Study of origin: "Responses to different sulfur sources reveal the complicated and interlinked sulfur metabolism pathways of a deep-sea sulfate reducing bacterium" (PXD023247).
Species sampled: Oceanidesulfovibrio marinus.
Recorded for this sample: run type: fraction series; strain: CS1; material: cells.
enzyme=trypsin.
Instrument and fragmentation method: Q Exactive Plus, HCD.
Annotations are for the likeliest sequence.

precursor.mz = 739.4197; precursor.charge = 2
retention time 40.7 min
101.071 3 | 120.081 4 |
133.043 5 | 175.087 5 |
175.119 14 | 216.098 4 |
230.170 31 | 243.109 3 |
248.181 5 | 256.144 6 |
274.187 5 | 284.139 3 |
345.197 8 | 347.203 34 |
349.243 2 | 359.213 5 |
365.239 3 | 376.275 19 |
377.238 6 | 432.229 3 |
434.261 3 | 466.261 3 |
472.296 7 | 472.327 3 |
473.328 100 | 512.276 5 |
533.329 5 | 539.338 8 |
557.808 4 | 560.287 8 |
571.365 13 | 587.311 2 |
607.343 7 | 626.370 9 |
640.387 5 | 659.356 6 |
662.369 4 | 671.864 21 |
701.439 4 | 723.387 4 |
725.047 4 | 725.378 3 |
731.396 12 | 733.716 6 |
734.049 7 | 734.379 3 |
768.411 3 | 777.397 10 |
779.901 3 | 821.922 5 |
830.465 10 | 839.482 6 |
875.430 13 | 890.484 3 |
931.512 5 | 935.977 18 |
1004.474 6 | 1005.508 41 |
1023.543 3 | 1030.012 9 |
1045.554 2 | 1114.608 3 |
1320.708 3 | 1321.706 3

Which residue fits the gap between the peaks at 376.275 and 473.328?
Here the gap is 97.053, a match for proline (P) with its residue mass of 97.053.

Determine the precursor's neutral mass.
1476.825 Da [(m/z − 1.00728) × 2].

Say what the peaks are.
mz,ion
376.275,y1 +K(+229.16)
473.328,y2 +P
701.439,y4 +LD
377.238,b1 +(+229.16)-F
434.261,b2 +G
533.329,b3 +V
662.369,b4 +E
777.397,b5 +D
890.484,b6 +L
1005.508,b7 +D
349.243,a1
120.081,imm F
230.170,whole tag

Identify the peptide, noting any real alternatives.
(+229.16)-FGVEDLDPK(+229.16) (near certain, 99%)

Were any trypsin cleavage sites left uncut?
No missed cleavages.

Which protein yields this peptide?
Aminotransferase (DQK91_06245, A0A6P1ZI72), residues 88 to 96.

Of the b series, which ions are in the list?
b1, b2, b3, b4, b5, b6 and b7.